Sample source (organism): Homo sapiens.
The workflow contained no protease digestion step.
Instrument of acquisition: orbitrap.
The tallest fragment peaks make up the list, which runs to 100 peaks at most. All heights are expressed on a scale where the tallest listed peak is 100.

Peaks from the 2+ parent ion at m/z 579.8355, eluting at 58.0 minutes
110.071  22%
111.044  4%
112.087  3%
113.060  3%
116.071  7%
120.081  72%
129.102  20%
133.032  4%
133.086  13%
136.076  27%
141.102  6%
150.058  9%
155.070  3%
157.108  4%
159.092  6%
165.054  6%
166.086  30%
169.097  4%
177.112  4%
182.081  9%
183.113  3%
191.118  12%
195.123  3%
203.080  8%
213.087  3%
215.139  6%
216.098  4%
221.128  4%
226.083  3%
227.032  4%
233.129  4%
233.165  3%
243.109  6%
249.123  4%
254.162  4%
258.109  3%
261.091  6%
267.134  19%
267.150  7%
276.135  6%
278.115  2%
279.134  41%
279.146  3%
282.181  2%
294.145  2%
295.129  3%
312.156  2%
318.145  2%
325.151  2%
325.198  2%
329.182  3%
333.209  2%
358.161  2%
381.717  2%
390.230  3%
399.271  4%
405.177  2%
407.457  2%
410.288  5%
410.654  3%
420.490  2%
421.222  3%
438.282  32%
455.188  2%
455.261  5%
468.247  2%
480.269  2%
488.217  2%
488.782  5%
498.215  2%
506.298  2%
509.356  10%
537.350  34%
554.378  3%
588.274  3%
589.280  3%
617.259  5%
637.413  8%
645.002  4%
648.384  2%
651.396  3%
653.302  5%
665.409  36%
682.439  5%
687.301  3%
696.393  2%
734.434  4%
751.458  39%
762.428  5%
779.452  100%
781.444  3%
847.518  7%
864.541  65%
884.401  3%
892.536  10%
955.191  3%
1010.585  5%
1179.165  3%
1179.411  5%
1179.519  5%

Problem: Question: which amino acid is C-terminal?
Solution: That is phenylalanine (F).

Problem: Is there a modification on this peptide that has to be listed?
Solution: No modification to report.

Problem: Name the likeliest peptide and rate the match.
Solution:
#1 RPAIVQNITF 99%

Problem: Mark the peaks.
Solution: y1 at 166.086 | y2 at 267.134 | b2 at 254.162 | b3 at 325.198 | b4 at 438.282 | b5 at 537.350 | b6 at 665.409 | b6++ at 333.209 | b7 at 779.452 | b7++ at 390.230 | b8 at 892.536 | y2-H2O at 249.123 | b6-NH3 at 648.384 | b7-NH3 at 762.428 | b7-NH3++ at 381.717 | b9-NH3++ at 488.782 | a4 at 410.288 | a5 at 509.356 | a6 at 637.413 | a7 at 751.458 | a8 at 864.541 | int PA-CO at 141.102 | int PA at 169.097 | int IT at 215.139 | int QN at 243.109 | int PAI at 282.181 | int NIT at 329.182 | int IVQN at 455.261 | immonium R-NH3 at 112.087 | immonium F at 120.081

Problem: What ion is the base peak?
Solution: m/z: 779.452 | Ion: b7 | Description: the first 7 residues (RPAIVQN), charge 1+